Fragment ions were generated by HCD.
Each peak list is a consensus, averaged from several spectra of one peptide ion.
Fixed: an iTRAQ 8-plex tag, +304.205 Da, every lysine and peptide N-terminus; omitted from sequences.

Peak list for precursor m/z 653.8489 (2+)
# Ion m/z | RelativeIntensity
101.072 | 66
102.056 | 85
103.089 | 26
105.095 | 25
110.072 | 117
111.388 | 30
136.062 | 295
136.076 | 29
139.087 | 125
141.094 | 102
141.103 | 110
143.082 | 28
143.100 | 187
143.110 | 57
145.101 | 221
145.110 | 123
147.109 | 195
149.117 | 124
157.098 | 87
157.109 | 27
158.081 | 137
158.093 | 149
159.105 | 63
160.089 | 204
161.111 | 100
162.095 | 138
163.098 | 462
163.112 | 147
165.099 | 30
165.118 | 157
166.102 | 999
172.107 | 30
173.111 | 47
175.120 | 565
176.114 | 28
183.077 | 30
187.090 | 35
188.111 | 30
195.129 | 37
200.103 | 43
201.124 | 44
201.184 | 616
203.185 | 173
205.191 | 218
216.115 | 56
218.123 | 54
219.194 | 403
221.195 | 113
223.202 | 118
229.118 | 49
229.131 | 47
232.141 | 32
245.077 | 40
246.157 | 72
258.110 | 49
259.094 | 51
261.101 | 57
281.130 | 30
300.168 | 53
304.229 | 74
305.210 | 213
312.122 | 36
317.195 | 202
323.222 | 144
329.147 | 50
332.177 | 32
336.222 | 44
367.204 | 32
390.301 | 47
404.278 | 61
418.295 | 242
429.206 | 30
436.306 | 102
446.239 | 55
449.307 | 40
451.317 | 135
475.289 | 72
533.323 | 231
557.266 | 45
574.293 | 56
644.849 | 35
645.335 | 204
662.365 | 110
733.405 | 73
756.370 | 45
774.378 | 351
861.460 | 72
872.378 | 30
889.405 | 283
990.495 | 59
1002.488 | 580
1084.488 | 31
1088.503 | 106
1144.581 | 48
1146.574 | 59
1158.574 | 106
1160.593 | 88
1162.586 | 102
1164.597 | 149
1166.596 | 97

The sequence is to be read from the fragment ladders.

The neutral mass is 1305.683 Da for the 2+ precursor at m/z 653.8489.

The y series goes from the C-terminus, and its starting value is water plus a proton (19.018):
y1 175.120: +156.102 = R
y2 246.157: +71.037 = A
y3 317.195: +71.038 = A
y4 446.239: +129.044 = E
y5 574.293: +128.054 = Q
y6 645.335: +71.042 = A
y7 774.378: +129.043 = E
y8 889.405: +115.027 = D
Last y ion to MH+: 417.29 = L/I with the terminal +304.21

b series | from N-terminus | start H+ (1.007):
b1 418.295: +417.288 = L/I with the terminal +304.21
b2 533.323: +115.028 = D
b3 662.365: +129.042 = E
b4 733.405: +71.040 = A
b5 861.460: +128.055 = Q
b6 990.495: +129.035 = E
Last b ion to whole peptide (MH+, less water): 298.18 = residues not identified by this step

The peptide comes out as LDEAQEAAR, calculated mass 1305.683 Da. The mass differences alone cannot distinguish L from I.

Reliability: secure
Annotation:
ion	m/z
y1+	175.120
y2+	246.157
y3+	317.195
y4+	446.239
y5+	574.293
y6+	645.335
y7+	774.378
y8+	889.405
b1+	418.295
b2+	533.323
b3+	662.365
b4+	733.405
b5+	861.460
b6+	990.495
y1-H2O+	157.109
y1-NH3+	158.093
y2-NH3+	229.131
y3-NH3+	300.168
y4-NH3+	429.206
y5-NH3+	557.266
y7-H2O+	756.370
y8-NH3+	872.378
a1+	390.301
precursor-H2O++	644.849
int. EAQ	329.147
immonium Q	101.072
immonium E	102.056
intact tag	305.210